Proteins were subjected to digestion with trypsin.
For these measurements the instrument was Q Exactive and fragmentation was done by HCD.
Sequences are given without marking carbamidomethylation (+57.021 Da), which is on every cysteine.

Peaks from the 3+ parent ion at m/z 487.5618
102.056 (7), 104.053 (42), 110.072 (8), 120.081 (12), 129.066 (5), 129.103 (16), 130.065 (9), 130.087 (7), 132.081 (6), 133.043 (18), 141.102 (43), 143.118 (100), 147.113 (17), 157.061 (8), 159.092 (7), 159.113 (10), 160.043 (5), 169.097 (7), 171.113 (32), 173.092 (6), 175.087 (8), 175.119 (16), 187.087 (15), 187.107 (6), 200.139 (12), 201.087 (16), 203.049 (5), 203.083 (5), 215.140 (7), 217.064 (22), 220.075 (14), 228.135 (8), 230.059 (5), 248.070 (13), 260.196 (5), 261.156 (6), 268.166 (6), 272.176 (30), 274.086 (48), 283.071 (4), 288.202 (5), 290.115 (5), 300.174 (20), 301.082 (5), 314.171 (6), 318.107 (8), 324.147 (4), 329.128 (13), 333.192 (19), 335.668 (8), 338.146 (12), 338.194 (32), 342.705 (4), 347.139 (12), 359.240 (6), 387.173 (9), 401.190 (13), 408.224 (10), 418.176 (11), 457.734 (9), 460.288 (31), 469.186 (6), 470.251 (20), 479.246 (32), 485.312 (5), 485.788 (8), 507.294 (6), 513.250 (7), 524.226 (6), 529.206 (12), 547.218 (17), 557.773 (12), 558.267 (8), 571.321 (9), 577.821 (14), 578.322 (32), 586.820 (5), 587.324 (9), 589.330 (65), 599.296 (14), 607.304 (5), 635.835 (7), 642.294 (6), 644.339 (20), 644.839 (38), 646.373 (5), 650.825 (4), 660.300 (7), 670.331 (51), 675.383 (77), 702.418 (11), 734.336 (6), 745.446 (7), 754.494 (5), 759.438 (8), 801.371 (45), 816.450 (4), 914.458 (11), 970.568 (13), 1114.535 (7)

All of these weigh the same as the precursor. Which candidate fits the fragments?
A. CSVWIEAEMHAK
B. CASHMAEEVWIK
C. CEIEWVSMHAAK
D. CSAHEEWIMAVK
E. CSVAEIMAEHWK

Answer: E
b and y ions matched to peaks: 7 for A, 3 for B, 2 for C, 5 for D and 19 for E.

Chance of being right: 0.99
Fragment matches: 102.06 [immonium E] | 104.05 [immonium M] | 110.07 [immonium H] | 129.10 [y1-H2O] | 130.09 [y1-NH3] | 133.04 [a1] | 147.11 [y1] | 159.09 [immonium W] | 220.08 [a2] | 230.06 [b2-H2O] | 248.07 [b2] | 314.17 [internal AEI] | 329.13 [b3-H2O] | 333.19 [y2] | 335.67 [y5++] | 338.15 [internal AEH] | 347.14 [b3] | 401.19 [y6++] | 418.18 [b4] | 457.73 [y7++] | 469.19 [internal MAEH] | 470.25 [y3] | 513.25 [y8-H2O++] | 524.23 [internal AEHW] | 529.21 [b5-H2O] | 547.22 [b5] | 557.77 [y9++] | 599.30 [y4] | 607.30 [y10++] | 642.29 [b6-H2O] | 650.83 [y11++] | 660.30 [b6] | 670.33 [y5] | 801.37 [y6] | 914.46 [y7] | 1114.54 [y9]